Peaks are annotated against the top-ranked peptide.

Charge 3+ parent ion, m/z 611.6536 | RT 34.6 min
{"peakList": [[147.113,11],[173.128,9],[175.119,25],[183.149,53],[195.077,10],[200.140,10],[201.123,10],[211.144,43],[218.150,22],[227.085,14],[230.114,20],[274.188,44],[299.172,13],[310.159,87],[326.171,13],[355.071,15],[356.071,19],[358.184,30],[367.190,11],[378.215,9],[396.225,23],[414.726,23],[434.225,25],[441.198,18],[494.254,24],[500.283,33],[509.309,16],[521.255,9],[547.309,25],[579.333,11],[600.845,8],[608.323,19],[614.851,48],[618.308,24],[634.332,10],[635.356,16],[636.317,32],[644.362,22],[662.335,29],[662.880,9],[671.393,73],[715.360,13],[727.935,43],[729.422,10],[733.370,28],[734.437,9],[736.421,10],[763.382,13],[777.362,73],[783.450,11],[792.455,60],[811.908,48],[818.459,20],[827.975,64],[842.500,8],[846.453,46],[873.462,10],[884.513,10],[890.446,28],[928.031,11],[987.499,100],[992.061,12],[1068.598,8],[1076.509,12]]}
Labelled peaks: 147.113 y1, 218.150 y2, 434.225 y4, 547.309 y5, 662.335 y6, 777.362 y7, 890.446 y8, 987.499 y9, 494.254 y9++, 763.382 y12++, 811.908 y13++, 211.144 b2, 846.453 b6, 200.140 y2-H2O, 201.123 y2-NH3, 414.726 b6-H2O++, 183.149 a2, 818.459 a6, 326.171 internal PLD, 441.198 internal PLDD, 636.317 internal PPSK[+226.0776], 733.370 internal PPPSK[+226.0776]
Interpretation: IPPPSK[+226.0776]PLDDLSEAK [0.90]
Mods: biotinylation on K6
Formula: C82H133N19O26S
Monoisotopic mass: 1831.9390 Da
Mass error: -0.0 ppm
Intensity explained: 43%
Bond coverage: 10 of 14
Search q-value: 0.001
Precursor neutral mass: 1831.939 Da
Stretches of unproven order: I1-P2, P4-K6, S12-E13

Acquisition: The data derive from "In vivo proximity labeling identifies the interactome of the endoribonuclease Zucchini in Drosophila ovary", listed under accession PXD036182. The sample derives from Drosophila melanogaster. Sample details: material: ovary; genotype: transgenic Zucchini-TurboID; treatment: bait: Zucchini-TurboID; extract: streptavidin-enriched biotinylated peptides. The protease used was trypsin. Which instrument and fragmentation? Orbitrap Eclipse and HCD.